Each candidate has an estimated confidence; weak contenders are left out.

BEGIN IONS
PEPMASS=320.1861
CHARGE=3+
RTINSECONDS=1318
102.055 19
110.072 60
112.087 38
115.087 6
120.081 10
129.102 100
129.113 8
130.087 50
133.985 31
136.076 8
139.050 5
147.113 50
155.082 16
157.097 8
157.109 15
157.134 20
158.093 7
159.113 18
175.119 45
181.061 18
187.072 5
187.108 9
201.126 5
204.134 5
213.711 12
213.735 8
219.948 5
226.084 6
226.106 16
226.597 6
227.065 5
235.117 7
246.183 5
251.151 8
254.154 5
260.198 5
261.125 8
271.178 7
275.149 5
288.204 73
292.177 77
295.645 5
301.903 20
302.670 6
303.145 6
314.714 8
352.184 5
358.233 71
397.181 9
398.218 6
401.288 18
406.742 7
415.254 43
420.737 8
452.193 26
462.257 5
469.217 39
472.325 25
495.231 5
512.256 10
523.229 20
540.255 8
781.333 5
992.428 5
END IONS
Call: ENSRALLR (0.99)
Calculated mass: 957.5356 Da
Precursor error: +0.9 ppm
Intensity explained: 38%
Bonds covered: 7 of 7
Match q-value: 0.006
Organism: Mus musculus
Observed mass: 957.536 Da
Interpreted peaks: y2 = 288.204, y6++ = 358.233, y1 = 175.119, y7++ = 415.254, b4-H2O = 469.217, R-NH3 immonium = 112.087, y4 = 472.325, a1 = 102.055, y3 = 401.288, y1-H2O = 157.109, b5-H2O = 540.255, R immonium = 129.113, y5++ = 314.714, y7-NH3++ = 406.742, y1-NH3 = 158.093, y2-NH3 = 271.178, b2-H2O = 226.084, b2-NH3 = 227.065

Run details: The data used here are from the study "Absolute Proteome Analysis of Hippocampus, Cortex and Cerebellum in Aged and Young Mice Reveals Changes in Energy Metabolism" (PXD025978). The sample analysed here came from Mus musculus. Sample conditions: strain: C57BL/10J; extract: SDS lysate, MED FASP LysC and trypsin digest. The digestion used trypsin. Fragmentation: HCD; instrument: Q Exactive HF.